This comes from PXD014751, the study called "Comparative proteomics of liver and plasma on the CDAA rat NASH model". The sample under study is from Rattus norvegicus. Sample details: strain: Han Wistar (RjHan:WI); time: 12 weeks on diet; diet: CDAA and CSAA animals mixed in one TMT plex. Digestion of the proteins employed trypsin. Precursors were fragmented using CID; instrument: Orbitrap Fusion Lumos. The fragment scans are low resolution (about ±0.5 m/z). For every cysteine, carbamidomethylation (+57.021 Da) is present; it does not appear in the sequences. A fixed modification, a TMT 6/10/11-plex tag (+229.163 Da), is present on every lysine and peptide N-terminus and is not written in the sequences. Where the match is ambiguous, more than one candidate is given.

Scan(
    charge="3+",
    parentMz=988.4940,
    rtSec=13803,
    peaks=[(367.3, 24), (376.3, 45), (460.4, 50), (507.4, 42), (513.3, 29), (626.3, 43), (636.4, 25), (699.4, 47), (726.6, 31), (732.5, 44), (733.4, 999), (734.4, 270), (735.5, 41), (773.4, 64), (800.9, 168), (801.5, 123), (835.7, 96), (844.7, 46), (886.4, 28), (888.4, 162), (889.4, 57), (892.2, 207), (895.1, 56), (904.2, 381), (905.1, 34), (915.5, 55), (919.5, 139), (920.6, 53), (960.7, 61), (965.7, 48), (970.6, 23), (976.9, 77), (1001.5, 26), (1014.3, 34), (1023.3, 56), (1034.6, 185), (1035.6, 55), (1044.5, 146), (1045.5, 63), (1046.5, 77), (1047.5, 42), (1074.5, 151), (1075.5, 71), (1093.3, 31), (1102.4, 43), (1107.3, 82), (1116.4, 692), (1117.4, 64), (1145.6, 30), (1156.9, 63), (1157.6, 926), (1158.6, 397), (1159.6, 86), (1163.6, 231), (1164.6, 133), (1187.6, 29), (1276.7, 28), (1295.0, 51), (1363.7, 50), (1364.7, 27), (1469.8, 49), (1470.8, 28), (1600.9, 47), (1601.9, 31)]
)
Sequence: GLGLESEELPSQMSIEDWPEMK
Probability correct: 0.99
Modifications: only the fixed ones
Calculated mass: 2962.4710 Da
Precursor error: -3.6 ppm
Share of listed intensity explained: 77%
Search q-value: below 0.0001
Species: Rattus norvegicus
Observed mass: 2962.460 Da
Order not fixed by the main ion series: G1-E5, S6-E7, P10-Q12
Assignments: 367.3: y4²⁺, 376.3: y1, 460.4: y5²⁺, 507.4: y2, 636.4: y3, 699.4: b5, 733.4: y4, 734.4: y4 isotope, 800.9: b13²⁺, 835.7: b14-H2O²⁺, 844.7: b14²⁺, 892.2: b15-H2O²⁺, 904.2: y13²⁺, 915.5: b7, 919.5: y5, 920.6: y5 isotope, 960.7: y14²⁺, 965.7: b16²⁺, 1034.6: y6, 1035.6: y6 isotope, 1044.5: b8, 1045.5: b8 isotope, 1107.3: b18-H2O²⁺, 1116.4: b18²⁺, 1145.6: y7-H2O, 1157.6: b9, 1158.6: b9 isotope, 1163.6: y7, 1276.7: y8, 1363.7: y9, 1364.7: y9 isotope, 1469.8: b12, 1470.8: b12 isotope, 1600.9: b13, 1601.9: b13 isotope